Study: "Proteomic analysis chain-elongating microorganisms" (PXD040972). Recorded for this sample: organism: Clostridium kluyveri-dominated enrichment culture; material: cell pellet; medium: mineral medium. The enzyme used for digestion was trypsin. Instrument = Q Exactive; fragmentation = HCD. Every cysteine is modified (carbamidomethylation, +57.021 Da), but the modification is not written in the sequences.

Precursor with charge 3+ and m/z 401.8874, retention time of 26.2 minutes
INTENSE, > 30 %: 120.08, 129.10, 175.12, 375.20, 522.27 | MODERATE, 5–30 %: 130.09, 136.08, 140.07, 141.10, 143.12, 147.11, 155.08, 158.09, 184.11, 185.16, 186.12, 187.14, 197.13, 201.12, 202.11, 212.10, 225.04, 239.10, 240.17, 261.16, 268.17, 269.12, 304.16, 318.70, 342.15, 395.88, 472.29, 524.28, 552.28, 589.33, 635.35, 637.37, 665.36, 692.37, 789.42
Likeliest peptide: QTGKPGIFAER
How sure: 0.99
PTMs: none
Formula: C53H86N16O16
Calculated monoisotopic mass: 1202.6408 Da
Explained intensity: 53%
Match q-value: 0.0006
Neutral mass: 1202.640 Da
Residues the ladder does not order: Q1-K4
Ions assigned: [(120.08, "imm(F)"), (155.08, "int. PG"), (158.09, "y1-NH3"), (175.12, "y1"), (186.12, "int. GK"), (212.10, "b2-H2O"), (268.17, "int. PGI"), (269.12, "b3-H2O"), (304.16, "y2"), (375.20, "y3"), (395.88, "prec-H2O^3+"), (522.27, "y4"), (552.28, "b6-NH3"), (635.35, "y5"), (665.36, "b7-NH3"), (692.37, "y6"), (789.42, "y7")]